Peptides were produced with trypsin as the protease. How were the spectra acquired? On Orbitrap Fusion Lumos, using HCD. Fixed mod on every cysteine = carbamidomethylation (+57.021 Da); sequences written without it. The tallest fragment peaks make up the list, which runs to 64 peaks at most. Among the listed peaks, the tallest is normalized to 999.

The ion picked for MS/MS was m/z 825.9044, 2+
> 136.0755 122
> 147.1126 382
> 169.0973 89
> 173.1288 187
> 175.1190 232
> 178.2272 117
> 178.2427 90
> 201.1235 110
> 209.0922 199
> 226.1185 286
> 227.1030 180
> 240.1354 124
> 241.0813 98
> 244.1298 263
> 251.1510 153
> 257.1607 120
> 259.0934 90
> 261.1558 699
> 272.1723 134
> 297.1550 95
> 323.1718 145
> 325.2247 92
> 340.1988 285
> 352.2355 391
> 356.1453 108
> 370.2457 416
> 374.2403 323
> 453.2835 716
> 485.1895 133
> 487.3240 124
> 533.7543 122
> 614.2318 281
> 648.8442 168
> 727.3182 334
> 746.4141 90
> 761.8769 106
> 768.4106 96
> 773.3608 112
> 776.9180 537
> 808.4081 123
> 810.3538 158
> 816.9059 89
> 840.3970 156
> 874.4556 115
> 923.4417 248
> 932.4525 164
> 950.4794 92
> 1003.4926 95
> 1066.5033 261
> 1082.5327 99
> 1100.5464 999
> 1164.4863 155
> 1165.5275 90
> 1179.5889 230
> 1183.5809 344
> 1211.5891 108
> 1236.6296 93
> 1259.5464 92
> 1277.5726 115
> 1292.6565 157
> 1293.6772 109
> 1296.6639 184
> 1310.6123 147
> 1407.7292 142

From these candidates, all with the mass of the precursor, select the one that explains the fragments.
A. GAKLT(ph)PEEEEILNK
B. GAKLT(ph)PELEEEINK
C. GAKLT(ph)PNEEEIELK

Result: A, GAKLT(ph)PEEEEILNK.

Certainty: high
Ion assignments: y9 = 1100.5464, b5-H3PO4 = 453.2835, y2 = 261.1558, parent-H3PO4^2 = 776.9180, b4 = 370.2457, b4-H2O = 352.2355, y1 = 147.1126, y10-H3PO4 = 1183.5809, internal PEEEEI = 727.3182, y3 = 374.2403, internal PEEEE = 614.2318, y2-NH3 = 244.1298, b10-H3PO4 = 1066.5033, b11-H3PO4 = 1179.5889, internal PE-H2O = 209.0922, y11-H3PO4 = 1296.6639, internal PE = 227.1030, y11-H3PO4^2 = 648.8442, b10 = 1164.4863, internal PEEE = 485.1895, y4 = 487.3240, b3-NH3 = 240.1354, b10-H3PO4^2 = 533.7543, b3 = 257.1607, y7 = 874.4556, b11 = 1277.5726, internal PEE = 356.1453, y12^2 = 761.8769, y9-H2O = 1082.5327, internal EE-H2O = 241.0813, y8 = 1003.4926, b11-H2O = 1259.5464, internal EE = 259.0934, parent-H2O^2 = 816.9059